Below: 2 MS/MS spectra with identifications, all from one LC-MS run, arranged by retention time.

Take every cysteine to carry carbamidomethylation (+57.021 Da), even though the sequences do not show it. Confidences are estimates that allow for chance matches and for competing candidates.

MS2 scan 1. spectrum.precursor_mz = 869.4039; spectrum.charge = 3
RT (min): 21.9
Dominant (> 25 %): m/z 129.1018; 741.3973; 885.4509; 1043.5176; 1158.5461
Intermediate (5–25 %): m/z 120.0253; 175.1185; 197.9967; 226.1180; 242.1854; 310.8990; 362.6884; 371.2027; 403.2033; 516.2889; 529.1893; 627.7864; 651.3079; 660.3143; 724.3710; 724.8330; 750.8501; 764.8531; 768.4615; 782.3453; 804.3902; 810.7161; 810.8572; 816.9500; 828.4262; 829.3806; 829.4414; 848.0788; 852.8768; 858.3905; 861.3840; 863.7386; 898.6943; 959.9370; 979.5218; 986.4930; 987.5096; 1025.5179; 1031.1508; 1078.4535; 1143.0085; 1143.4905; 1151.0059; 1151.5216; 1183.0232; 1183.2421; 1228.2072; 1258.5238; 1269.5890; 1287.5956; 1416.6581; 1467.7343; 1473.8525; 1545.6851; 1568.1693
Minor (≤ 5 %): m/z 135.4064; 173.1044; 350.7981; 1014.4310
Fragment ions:
y1: 175.1185
y3: 403.2033
y4: 516.2889
y6: 741.3973
y6 2+: 371.2027
y7: 828.4262
y8: 885.4509
y9: 986.4930
y10: 1043.5176
y11: 1158.5461
y12: 1287.5956
y14: 1545.6851
y21 2+: 1183.0232
b2: 242.1854
b7: 804.3902
b11 2+: 660.3143
b12 2+: 724.8330
b13 2+: 782.3453
b14 2+: 810.8572
b15 2+: 861.3840
y6-NH3: 724.3710
y6-NH3 2+: 362.6884
y10-H2O: 1025.5179
y12-H2O: 1269.5890
b11-H2O 2+: 651.3079
b15-NH3 2+: 852.8768
b21-NH3 2+: 1151.0059
precursor-NH3 3+: 863.7386
int(PQ): 226.1180
Peptide: LKGM(+15.99)KDDKEEEEDGTGSPQLNNR
Reliability: almost certain
Calculated monoisotopic mass: 2605.1926 Da; Error: -1.0 ppm; Source protein: Beta-arrestin-1 (ARRB1, P49407); Order not shown by the fragments: L1-K2, G3-D7, K8-E9, P18-Q19

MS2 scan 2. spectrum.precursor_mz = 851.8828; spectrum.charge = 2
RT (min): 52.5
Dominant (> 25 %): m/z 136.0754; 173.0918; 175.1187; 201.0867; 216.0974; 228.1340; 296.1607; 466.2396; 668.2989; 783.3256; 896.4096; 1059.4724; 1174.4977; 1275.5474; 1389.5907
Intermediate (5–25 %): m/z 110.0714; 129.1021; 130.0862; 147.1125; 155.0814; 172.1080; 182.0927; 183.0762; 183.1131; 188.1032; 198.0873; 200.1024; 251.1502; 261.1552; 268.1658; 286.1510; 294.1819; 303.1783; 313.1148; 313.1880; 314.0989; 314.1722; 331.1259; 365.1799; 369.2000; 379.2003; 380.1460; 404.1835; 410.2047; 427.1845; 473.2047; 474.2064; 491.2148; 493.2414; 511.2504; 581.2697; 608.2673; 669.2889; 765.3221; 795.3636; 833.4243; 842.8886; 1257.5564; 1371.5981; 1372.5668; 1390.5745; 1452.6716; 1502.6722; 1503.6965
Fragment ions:
y1: 175.1187
y2: 303.1783
y3: 466.2396
y4: 581.2697
y5: 668.2989
y6: 783.3256
y7: 896.4096
y8: 1059.4724
y9: 1174.4977
y10: 1275.5474
y11: 1389.5907
y12: 1502.6722
b2: 201.0867
b3: 314.1722
y2-NH3: 286.1510
y6-H2O: 765.3221
y11-NH3: 1372.5668
b2-H2O: 183.0762
b3-H2O: 296.1607
b4-H2O: 410.2047
b5-H2O: 511.2504
a2: 173.0918
int(NT-CO): 188.1032
int(NT-H2O): 198.0873
int(NT): 216.0974
int(LN): 228.1340
int(NTD-H2O): 313.1148
int(NTD): 331.1259
int(TDY): 380.1460
Imm-Y: 136.0754
Peptide: Q(+0.98)ALNTDYLDSDYQR
Reliability: highly likely
Other candidates: QALNTDYLDSDYQR at M+1 (less likely)
Calculated monoisotopic mass: 1701.7482 Da; Error: +1.7 ppm; Source protein: Endonuclease domain-containing 1 protein (ENDOD1, O94919); Order not shown by the fragments: Q1-A2

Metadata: Organism of origin: Homo sapiens. Experimental condition: clinical group: histologically normal; time: adult; material: platelets; extract: SDS-PAGE gel protein fractionation; method: gel fractionation, LTQ Orbitrap Elite; fraction: 11. The protease here was trypsin. Fragmentation was carried out by HCD.